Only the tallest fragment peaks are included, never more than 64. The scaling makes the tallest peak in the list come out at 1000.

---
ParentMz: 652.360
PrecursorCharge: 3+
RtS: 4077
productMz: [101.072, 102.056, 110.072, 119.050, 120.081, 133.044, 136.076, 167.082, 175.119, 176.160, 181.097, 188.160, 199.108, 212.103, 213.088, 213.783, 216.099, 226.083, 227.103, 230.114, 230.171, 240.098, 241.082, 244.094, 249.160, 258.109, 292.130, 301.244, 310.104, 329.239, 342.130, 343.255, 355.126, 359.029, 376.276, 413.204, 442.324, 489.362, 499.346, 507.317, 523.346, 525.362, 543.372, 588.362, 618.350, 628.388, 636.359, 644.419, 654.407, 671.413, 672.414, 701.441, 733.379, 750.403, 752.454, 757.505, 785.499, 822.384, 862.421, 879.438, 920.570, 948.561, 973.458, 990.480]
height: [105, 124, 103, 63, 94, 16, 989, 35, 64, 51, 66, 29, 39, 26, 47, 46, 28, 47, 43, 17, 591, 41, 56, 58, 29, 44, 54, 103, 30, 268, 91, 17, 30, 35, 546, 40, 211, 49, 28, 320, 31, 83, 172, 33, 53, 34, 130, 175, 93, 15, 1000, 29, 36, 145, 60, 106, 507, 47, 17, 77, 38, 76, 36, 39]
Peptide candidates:
* [TMT6plex]-VITELYQENEMK[TMT6plex] | 99%
Intensity explained: 82%
Bond coverage: 11 of 11
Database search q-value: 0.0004
Protein match: Melanoma inhibitory activity protein 2 (Mia2, Q91ZV0)
Protein's organism: Mus musculus
Neutral mass: 1954.058 Da
Ions assigned: [(101.072, "imm. Q"), (102.056, "imm. E"), (136.076, "imm. Y"), (216.099, "int(EN-CO)"), (226.083, "int(EN-H2O)"), (230.114, "int(QE-CO)"), (230.171, "intact tag"), (240.098, "int(QE-H2O)"), (244.094, "int(EN)"), (258.109, "int(QE)"), (292.130, "int(YQ)"), (301.244, "a1"), (329.239, "b1"), (376.276, "y1"), (442.324, "b2"), (507.317, "y2"), (525.362, "b3-H2O"), (543.372, "b3"), (618.350, "y3-H2O"), (636.359, "y3"), (644.419, "a4"), (654.407, "b4-H2O"), (672.414, "b4"), (733.379, "y4-NH3"), (750.403, "y4"), (757.505, "a5"), (785.499, "b5"), (862.421, "y5-NH3"), (879.438, "y5"), (920.570, "a6"), (948.561, "b6"), (990.480, "y6-NH3")]

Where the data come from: Material from Mus musculus was analysed. Conditions of this sample: material: skeletal muscle. Enzyme used for proteolysis: trypsin. MS/MS acquired on Q Exactive HF.